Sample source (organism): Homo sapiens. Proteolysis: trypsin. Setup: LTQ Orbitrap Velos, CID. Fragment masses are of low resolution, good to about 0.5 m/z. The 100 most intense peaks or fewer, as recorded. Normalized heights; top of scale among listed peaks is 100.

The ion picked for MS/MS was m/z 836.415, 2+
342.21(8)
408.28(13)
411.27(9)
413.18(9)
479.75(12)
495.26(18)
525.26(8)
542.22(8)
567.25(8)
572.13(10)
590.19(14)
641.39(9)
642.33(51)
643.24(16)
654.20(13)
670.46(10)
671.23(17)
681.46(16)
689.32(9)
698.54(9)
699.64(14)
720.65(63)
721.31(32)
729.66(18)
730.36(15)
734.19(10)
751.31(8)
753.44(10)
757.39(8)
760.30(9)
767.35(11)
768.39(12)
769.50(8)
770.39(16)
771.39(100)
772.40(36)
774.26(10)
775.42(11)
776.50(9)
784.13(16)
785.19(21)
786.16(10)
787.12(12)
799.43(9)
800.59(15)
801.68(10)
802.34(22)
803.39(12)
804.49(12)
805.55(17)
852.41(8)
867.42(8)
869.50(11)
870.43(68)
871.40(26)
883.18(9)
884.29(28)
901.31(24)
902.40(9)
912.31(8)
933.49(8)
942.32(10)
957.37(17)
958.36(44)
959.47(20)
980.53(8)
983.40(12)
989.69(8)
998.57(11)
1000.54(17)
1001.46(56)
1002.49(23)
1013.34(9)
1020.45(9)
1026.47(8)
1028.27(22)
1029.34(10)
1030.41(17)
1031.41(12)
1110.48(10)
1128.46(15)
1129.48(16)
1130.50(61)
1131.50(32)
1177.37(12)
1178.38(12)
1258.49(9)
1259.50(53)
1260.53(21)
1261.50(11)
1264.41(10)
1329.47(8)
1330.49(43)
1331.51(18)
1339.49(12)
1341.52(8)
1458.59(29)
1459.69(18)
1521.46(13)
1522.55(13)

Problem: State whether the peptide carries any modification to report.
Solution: Yes, the peptide bears a SILAC label on K15.

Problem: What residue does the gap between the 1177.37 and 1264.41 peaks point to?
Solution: The match is serine (S): gap 87.04, residue mass 87.03.

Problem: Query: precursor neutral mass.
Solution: Neutral mass = 2 × (m/z − 1.00728) = 1670.815 Da.

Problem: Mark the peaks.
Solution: 342.21 = b3; 408.28 = y4; 413.18 = b4; 495.26 = y5; 525.26 = b5-NH3; 542.22 = b5; 642.33 = y6; 654.20 = b6-NH3; 671.23 = b6; 771.39 = y7; 772.40 = y7 M+1; 802.34 = b7; 803.39 = b7 M+1; 852.41 = y8-H2O; 870.43 = y8; 871.40 = y8 M+1; 884.29 = b8-NH3; 901.31 = b8; 902.40 = b8 M+1; 1001.46 = y9; 1002.49 = y9 M+1; 1013.34 = b9-NH3; 1030.41 = b9; 1031.41 = b9 M+1; 1130.50 = y10; 1131.50 = y10 M+1; 1177.37 = b10; 1259.50 = y11; 1260.53 = y11 M+1; 1264.41 = b11; 1330.49 = y12; 1331.51 = y12 M+1; 1458.59 = y13; 1459.69 = y13 M+1

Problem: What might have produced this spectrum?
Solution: NVQAEEMVEFSSGLK[Label:2H(4)]
Chance of being right: 99%

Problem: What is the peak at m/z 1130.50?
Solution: The peak at m/z 1130.50 is assigned to y10, which represents the last 10 residues (EMVEFSSGLK), charge 1+.

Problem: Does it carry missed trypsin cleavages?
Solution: No missed sites.

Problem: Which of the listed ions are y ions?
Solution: y4, y5, y6, y7, y8, y9, y10, y11, y12 and y13.

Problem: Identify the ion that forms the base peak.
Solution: The peak at m/z 771.39 is assigned to y7, which represents the last 7 residues (EFSSGLK), charge 1+.